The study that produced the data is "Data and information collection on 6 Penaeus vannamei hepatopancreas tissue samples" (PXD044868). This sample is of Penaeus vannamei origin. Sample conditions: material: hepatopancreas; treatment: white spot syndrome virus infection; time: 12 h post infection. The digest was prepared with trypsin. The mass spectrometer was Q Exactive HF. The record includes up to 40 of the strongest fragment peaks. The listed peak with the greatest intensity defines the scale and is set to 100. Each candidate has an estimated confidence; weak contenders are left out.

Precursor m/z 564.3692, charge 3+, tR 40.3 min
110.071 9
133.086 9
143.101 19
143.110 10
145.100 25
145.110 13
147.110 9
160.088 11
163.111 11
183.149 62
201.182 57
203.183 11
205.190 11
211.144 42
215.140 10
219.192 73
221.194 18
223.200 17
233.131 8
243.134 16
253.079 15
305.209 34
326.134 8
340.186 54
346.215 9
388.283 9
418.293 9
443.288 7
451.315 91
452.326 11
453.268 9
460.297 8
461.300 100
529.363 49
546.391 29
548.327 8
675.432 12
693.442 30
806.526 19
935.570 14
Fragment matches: y1 +K[+304.2054] at 451.315, y3 +EL at 693.442, y4 +I at 806.526, y5 +E at 935.570, b2 +LK[+304.2054] at 546.391, b5^2 +PLE at 443.288, y3-H2O at 675.432, b2-NH3 at 529.363, PLE internal at 340.186, PLEI internal at 453.268, intact tag at 305.209
Possible sequences:
1. LK[+304.2054]PLEIELK[+304.2054] (confidence 99%)
Modified residues: an iTRAQ 8-plex tag on K2 and an iTRAQ 8-plex tag on K9
Calculated monoisotopic mass: 1690.0854 Da
Mass error: +0.2 ppm
Share of listed intensity explained: 36%
Cleavages seen: 5 of 8
Species: Penaeus vannamei
Residues the ladder does not order: L1-K2, P3-L4, E7-L8